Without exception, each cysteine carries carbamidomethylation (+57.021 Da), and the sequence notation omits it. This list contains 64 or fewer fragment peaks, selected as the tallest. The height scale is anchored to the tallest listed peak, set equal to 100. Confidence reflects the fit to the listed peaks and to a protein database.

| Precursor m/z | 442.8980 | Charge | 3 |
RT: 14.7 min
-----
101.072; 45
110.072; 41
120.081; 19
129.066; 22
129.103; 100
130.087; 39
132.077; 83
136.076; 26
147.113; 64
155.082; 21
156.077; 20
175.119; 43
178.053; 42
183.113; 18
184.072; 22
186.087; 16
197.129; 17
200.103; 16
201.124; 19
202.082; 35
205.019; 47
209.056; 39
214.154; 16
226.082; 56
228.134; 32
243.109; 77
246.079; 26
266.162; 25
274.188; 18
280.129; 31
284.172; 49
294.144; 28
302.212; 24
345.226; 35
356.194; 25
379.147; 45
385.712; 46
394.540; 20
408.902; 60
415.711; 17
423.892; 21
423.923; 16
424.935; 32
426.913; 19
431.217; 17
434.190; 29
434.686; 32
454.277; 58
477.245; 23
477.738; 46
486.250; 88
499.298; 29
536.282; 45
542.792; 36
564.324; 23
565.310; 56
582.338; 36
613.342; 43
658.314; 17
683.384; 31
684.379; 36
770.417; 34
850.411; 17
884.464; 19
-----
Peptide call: NQLSNSTQGLHK
Estimated confidence: 99%
Mods: none
Chemical formula: C54H91N19O20
Mass error: +2.6 ppm
Explained intensity: 45%
Bonds covered: 9 of 11
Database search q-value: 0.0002
Protein: Lysine-specific demethylase 6A (KDM6A, O15550)
Precursor neutral mass: 1325.672 Da
Order not shown by the fragments: N1-Q2, G9-L10
Assigned peaks:
| m/z | ion |
|---|---|
| 147.113 | y1 |
| 284.172 | y2 |
| 454.277 | y4 |
| 582.338 | y5 |
| 683.384 | y6 |
| 770.417 | y7 |
| 385.712 | y7++ |
| 884.464 | y8 |
| 486.250 | y9++ |
| 542.792 | y10++ |
| 243.109 | b2 |
| 356.194 | b3 |
| 129.103 | y1-H2O |
| 130.087 | y1-NH3 |
| 266.162 | y2-H2O |
| 565.310 | y5-NH3 |
| 477.245 | y9-H2O++ |
| 477.738 | y9-NH3++ |
| 226.082 | b2-NH3 |
| 101.072 | immonium Q |
| 110.072 | immonium H |

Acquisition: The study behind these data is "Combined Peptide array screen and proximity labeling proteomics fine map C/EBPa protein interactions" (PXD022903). Species of origin: Homo sapiens. Protein digestion was performed with trypsin. Peptides were fragmented with HCD.